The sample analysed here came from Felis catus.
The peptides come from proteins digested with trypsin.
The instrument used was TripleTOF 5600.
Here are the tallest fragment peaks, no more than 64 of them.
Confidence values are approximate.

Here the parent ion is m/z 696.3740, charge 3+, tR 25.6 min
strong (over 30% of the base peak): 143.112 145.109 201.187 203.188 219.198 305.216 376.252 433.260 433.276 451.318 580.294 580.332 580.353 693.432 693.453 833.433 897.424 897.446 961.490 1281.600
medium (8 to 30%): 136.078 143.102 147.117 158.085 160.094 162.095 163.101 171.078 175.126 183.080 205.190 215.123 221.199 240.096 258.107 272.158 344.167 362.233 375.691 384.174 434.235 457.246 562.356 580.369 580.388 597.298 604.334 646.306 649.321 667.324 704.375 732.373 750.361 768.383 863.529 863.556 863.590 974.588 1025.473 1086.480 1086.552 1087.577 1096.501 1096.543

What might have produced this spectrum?
[iTRAQ8plex]-AGM[Oxidation]STEQAQGLLEK[iTRAQ8plex] - 0.99

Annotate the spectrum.
| m/z | ion |
|---|---|
| 376.25 | b1+ |
| 433.28 | b2+ |
| 451.32 | y1+ |
| 562.36 | y2-H2O+ |
| 580.35 | y2+ |
| 649.32 | b4-H2O+ |
| 693.45 | y3+ |
| 750.36 | b5-H2O+ |
| 768.38 | b5+ |
| 833.43 | b6-CH4SO+ |
| 863.56 | y5+ |
| 897.42 | b6+ |
| 961.49 | b7-CH4SO+ |
| 974.59 | y6-NH3+ |
| 1025.47 | b7+ |
| 1096.54 | b8+ |
| 1281.60 | b10+ |

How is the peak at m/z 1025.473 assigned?
Peak m/z 1025.473 -> b7+: the first 7 residues (AGMSTEQ), charge 1+.

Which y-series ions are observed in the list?
y1, y2, y3 and y5.

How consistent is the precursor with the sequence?
Theory gives m/z 696.3803; the error is then -9.0 ppm.

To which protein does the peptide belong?
DSBA-like thioredoxin domain-containing protein (GSTK1, A0ABI7Y9V5), residues 145 to 158.